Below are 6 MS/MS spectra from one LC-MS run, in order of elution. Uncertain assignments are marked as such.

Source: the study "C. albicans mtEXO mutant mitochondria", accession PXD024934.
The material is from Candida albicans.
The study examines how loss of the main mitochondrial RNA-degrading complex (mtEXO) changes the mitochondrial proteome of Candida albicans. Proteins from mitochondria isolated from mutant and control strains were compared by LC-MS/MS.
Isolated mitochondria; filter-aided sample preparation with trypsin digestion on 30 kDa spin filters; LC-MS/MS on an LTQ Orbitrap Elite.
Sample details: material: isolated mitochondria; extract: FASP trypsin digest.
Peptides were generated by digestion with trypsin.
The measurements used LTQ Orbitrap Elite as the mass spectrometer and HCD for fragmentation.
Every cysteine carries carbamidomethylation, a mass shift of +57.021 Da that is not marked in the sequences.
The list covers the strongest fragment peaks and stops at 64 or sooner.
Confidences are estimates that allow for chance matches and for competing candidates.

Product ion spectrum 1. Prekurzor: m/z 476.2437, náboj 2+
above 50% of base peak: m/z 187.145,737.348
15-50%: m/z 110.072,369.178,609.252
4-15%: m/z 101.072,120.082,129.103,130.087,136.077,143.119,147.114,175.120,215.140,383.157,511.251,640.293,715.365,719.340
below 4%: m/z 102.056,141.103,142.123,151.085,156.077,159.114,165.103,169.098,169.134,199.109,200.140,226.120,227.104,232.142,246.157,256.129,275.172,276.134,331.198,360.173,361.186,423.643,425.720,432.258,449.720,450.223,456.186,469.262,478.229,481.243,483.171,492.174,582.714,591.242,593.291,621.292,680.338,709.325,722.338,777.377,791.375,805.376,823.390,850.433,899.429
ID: unassigned
Observed mass: 950.473 Da

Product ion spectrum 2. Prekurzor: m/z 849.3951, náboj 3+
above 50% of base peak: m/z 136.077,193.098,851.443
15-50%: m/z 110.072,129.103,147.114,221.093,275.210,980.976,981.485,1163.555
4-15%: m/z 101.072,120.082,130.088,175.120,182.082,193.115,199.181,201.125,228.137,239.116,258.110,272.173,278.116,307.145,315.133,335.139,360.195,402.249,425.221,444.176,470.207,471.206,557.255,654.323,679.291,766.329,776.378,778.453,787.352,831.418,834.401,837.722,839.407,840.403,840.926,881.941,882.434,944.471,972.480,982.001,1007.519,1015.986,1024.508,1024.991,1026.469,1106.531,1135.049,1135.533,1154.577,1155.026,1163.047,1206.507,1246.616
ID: GYGGYSPTHN(+0.98)NDKFNDENFIKK
Estimated probability: 55%
Lower-ranked matches: GYGGYSPTHNN(+0.98)DKFNDENFIKK (confidence 40%)
The fragments leave the site open.
From protein: Peptidyl-prolyl cis-trans isomerase (CPR3, Q5ALM6) | Observed mass: 2545.163 Da
Marked peaks, taking the likeliest candidate: 147.114 [y1]; 275.210 [y2]; 778.453 [y6]; 1007.519 [y8]; 1154.577 [y9]; 882.434 [y14 2+]; 981.485 [y16 2+]; 1024.991 [y17 2+]; 1106.531 [y18 2+]; 1135.049 [y19 2+]; 1163.555 [y20 2+]; 221.093 [b2]; 278.116 [b3]; 335.139 [b4]; 129.103 [y1-H2O]; 130.088 [y1-NH3]; 972.480 [y16-H2O 2+]; 1015.986 [y17-H2O 2+]; 1155.026 [y20-NH3 2+]; 193.098 [a2]; 307.145 [a4]; 239.116 [internal TH]; 110.072 [immonium H]; 120.082 [immonium F]; 136.077 [immonium Y]

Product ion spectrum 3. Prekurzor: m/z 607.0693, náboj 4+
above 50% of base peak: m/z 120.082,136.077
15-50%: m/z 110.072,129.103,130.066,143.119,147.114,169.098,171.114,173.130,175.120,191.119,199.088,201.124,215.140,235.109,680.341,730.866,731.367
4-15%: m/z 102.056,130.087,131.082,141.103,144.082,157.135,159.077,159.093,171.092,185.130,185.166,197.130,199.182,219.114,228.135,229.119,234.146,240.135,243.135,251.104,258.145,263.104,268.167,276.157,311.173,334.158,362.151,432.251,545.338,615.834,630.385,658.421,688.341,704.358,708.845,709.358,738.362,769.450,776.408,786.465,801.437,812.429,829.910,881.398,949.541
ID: LSPAVELLLHENNISNEDAFAK as its M+1 isotope
Estimated probability: 50%
Observed mass: 2424.248 Da (M+1 peak)
Marked peaks: 147.114 [y1]; 881.398 [y8]; 201.124 [b2]; 129.103 [y1-H2O]; 130.087 [y1-NH3]; 173.130 [a2]; 268.167 [internal PAV]; 102.056 [immonium E]; 110.072 [immonium H]; 120.082 [immonium F]

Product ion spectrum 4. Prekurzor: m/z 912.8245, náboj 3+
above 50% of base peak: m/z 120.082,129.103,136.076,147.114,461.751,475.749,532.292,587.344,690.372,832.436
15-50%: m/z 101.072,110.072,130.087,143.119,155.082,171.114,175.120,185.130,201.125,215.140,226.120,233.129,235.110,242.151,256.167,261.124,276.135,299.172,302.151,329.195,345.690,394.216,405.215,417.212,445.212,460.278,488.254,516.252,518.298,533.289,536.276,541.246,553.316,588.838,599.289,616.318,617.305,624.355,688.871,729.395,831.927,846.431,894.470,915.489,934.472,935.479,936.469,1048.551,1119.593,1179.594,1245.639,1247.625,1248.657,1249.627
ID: RLPADHPYIIAEISDINEQVIAEK as its M+2 isotope
Estimated probability: 99%
Formula: C122H196N32O39 | Theoretical neutral mass: 2733.4337 Da | From protein: Hgt17p (HGT17, A0A1D8PL74) | Observed mass: 2735.452 Da (M+2 peak)
Marked peaks: 147.114 [y1]; 460.278 [y4]; 1245.639 [y11]; 553.316 [b5]; 690.372 [b6]; 345.690 [b6 2+]; 394.216 [b7 2+]; 475.749 [b8 2+]; 532.292 [b9 2+]; 588.838 [b10 2+]; 624.355 [b11 2+]; 688.871 [b12 2+]; 129.103 [y1-H2O]; 130.087 [y1-NH3]; 175.120 [b3-H2O 2+]; 894.470 [b16-NH3 2+]; 101.072 [immonium Q]; 110.072 [immonium H]; 136.076 [immonium Y]

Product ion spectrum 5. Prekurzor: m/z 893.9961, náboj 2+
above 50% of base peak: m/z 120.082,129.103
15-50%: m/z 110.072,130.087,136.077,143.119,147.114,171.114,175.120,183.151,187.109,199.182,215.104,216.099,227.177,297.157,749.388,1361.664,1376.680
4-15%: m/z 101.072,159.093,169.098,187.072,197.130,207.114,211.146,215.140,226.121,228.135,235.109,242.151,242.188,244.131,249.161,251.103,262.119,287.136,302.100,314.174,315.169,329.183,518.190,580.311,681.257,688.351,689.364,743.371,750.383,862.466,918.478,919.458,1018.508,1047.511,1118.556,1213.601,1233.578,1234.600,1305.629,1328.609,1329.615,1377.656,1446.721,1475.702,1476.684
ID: LLITNLAEGTAWQDIK as its M+1 isotope
Estimated probability: 90%
Formula: C81H132N20O25 | Theoretical neutral mass: 1784.9672 Da | From protein: mRNA-binding protein (NPL3, A0A1D8PFV4) | Observed mass: 1785.978 Da (M+1 peak)
Marked peaks: 147.114 [y1]; 689.364 [y5]; 918.478 [y8]; 1047.511 [y9]; 1118.556 [y10]; 1446.721 [y13]; 227.177 [b2]; 129.103 [y1-H2O]; 130.087 [y1-NH3]; 242.188 [y2-H2O]; 743.371 [y6-NH3]; 199.182 [a2]; 101.072 [immonium Q]; 159.093 [immonium W]

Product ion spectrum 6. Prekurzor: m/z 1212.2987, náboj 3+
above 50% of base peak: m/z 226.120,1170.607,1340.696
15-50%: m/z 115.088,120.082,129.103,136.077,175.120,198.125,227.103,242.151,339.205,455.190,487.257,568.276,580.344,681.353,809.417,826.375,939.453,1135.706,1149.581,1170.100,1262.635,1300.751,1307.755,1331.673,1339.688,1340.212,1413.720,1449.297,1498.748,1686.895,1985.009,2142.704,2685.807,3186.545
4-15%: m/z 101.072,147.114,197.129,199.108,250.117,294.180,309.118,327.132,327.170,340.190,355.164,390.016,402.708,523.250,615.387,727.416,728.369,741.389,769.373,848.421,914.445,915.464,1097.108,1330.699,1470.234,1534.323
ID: NDPQLLQFPELPEQGIDADN(+0.98)VSLELDKLQNLK
Estimated probability: 65%
Lower-ranked matches: NDPQLLQFPELPEQ(+0.98)GIDADNVSLELDKLQNLK (confidence 20%)
From protein: sphinganine-1-phosphate aldolase (CAALFM_C303680WA, A0A1D8PJQ9) | Observed mass: 3633.874 Da
Marked peaks, taking the likeliest candidate: 147.114 [y1]; 615.387 [y5]; 1300.751 [y11]; 1170.607 [y21 2+]; 1340.212 [y24 2+]; 1413.720 [y25 2+]; 1534.323 [y27 2+]; 327.132 [b3]; 455.190 [b4]; 568.276 [b5]; 681.353 [b6]; 809.417 [b7]; 129.103 [y1-H2O]; 1331.673 [y24-NH3 2+]; 309.118 [b3-H2O]; 939.453 [b8-NH3]; 339.205 [internal PQL]; 340.190 [internal PEL]; 355.164 [internal PEQ]; 487.257 [internal FPEL]; 727.416 [internal PQLLQF]; 101.072 [immonium Q]; 120.082 [immonium F]